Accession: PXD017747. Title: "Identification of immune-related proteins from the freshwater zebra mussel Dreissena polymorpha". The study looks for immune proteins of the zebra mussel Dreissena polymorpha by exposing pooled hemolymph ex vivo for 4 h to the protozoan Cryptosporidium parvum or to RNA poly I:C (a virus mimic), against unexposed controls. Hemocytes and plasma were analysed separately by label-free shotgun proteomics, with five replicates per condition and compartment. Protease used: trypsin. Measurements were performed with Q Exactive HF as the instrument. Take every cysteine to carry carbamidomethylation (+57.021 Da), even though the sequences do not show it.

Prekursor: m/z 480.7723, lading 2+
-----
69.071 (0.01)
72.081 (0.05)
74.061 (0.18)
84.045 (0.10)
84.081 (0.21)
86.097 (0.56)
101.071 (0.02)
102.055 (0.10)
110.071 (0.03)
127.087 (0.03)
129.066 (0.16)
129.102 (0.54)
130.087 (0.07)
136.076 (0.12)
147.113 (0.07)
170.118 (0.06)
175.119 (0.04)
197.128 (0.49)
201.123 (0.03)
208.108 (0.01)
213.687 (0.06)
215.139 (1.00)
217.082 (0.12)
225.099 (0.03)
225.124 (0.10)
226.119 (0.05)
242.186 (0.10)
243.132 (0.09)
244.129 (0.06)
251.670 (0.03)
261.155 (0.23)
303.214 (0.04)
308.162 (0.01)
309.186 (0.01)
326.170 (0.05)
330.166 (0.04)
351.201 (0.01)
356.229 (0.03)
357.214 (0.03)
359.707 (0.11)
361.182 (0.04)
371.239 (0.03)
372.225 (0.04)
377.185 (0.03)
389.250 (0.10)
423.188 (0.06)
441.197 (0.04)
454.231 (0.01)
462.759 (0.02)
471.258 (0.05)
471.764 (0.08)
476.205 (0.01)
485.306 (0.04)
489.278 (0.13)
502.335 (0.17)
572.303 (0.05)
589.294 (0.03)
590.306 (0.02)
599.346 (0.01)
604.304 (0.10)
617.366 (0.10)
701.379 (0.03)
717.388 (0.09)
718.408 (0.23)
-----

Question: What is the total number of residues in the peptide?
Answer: Number of residues: 8.

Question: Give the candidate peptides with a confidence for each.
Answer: EITDLKNK - secure

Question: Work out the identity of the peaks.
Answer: y1 = 147.113, y2 = 261.155, y3 = 389.250, y4 = 502.335, y4^2+ = 251.670, y5 = 617.366, y5^2+ = 309.186, y6 = 718.408, y6^2+ = 359.707, b2 = 243.132, y1-18 = 129.102, y1-17 = 130.087, y2-17 = 244.129, y3-18 = 371.239, y3-17 = 372.225, y4-17 = 485.306, y5-18 = 599.346, y6-17 = 701.379, b2-18 = 225.124, b3-18 = 326.170, b4-18 = 441.197, a1 = 102.055, a2 = 215.139, precursor-18^2+ = 471.764, internal-TD = 217.082, internal-LK = 242.186, internal-ITD = 330.166, internal-LKN = 356.229, internal-DLK = 357.214, internal-DLKN = 471.258, immonium T = 74.061, immonium E-18 = 84.045, immonium K-17 = 84.081, immonium L/I = 86.097